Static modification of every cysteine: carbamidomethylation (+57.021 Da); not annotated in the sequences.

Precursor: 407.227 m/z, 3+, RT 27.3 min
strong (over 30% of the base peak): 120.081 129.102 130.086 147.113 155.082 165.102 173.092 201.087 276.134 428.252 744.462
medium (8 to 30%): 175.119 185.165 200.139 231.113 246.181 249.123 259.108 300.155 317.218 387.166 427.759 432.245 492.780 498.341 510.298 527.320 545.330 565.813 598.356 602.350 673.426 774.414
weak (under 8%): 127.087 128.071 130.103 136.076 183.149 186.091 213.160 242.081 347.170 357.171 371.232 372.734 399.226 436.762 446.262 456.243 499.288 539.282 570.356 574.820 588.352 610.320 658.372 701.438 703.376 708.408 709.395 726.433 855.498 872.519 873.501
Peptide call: AEFQAKIDAVK (very high)
Formula: C55H90N14O17
Explained intensity: 68%
Backbone bonds with an ion: 10 of 10
Measured neutral mass: 1218.659 Da
Order not fixed by the main ion series: none
Explained peaks:
a2: 173.092
imm. F: 120.081
y1-H2O: 129.102
y1: 147.113
y8-NH3++: 428.252
y1-NH3: 130.086
y7: 744.462
b2: 201.087
internal-FQ: 276.134
y9++: 510.298
y5: 545.330
y3: 317.218
y2: 246.181
y4: 432.245
y8-H2O++: 427.759
y6: 673.426
internal-IDA: 300.155
y5-H2O: 527.320
y10-H2O++: 565.813
internal-AK: 200.139
y8++: 436.762
y8-NH3: 855.498
internal-FQA: 347.170
y8: 872.519
y7++: 372.734
internal-IDAV: 399.226
y10++: 574.820

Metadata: Fragmentation technique: HCD. Material: synthetic peptides.